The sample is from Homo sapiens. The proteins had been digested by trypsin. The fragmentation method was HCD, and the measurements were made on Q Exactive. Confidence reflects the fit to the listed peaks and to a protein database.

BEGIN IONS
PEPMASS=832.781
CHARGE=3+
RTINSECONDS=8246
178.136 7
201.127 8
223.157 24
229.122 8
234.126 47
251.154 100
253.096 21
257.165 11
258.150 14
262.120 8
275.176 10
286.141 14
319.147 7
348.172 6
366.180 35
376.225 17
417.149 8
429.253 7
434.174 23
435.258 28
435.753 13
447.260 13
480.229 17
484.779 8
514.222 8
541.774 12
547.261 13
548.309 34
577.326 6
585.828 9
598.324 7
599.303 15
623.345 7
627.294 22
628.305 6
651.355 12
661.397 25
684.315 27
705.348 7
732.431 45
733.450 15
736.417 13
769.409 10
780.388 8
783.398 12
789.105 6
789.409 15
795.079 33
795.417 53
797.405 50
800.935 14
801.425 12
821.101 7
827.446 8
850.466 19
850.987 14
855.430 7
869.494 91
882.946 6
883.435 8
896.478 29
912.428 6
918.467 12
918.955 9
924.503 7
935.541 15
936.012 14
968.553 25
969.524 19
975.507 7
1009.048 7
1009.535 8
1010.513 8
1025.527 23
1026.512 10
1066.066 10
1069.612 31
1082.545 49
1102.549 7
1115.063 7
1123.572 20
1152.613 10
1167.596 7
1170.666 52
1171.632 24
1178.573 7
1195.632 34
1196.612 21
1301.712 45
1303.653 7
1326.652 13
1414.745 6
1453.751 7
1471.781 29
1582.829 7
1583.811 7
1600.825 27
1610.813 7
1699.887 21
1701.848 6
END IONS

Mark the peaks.
275.176 (y2); 376.225 (y3); 447.260 (y4); 548.309 (y5); 661.397 (y6); 732.431 (y7); 869.494 (y8); 435.258 (y8²⁺); 968.553 (y9); 484.779 (y9²⁺); 1069.612 (y10); 1170.666 (y11); 585.828 (y11²⁺); 1301.712 (y12); 651.355 (y12²⁺); 1414.745 (y13); 1471.781 (y14); 736.417 (y14²⁺); 1600.825 (y15); 800.935 (y15²⁺); 1699.887 (y16); 850.466 (y16²⁺); 1009.048 (y19²⁺); 1066.066 (y20²⁺); 1123.572 (y21²⁺); 795.079 (y22³⁺); 251.154 (b2); 366.180 (b3); 480.229 (b4); 627.294 (b5); 684.315 (b6); 797.405 (b7); 896.478 (b8); 1082.545 (b10); 541.774 (b10²⁺); 1195.632 (b11); 598.324 (b11²⁺); 1326.652 (b12); 882.946 (b16²⁺); 918.467 (b17²⁺); 1025.527 (b19²⁺); 257.165 (y2-H2O); 258.150 (y2-NH3); 429.253 (y4-H2O); 577.326 (y11-NH3²⁺); 1582.829 (y15-H2O); 1583.811 (y15-NH3); 1115.063 (y21-NH3²⁺); 348.172 (b3-H2O); 780.388 (b7-NH3); 1178.573 (b11-NH3); 705.348 (b13-H2O²⁺); 1610.813 (b15-NH3); 1102.549 (b21-H2O²⁺); 223.157 (a2); 599.303 (a5); 769.409 (a7); 229.122 (int VE); 234.126 (int NF-CO); 253.096 (int HD); 262.120 (int NF); 286.141 (int VEG); 434.174 (int DNFG); 795.417 (y22³⁺ M+1)

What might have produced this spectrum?
IHDNFGIVEGLMTTVHAITATQK 99%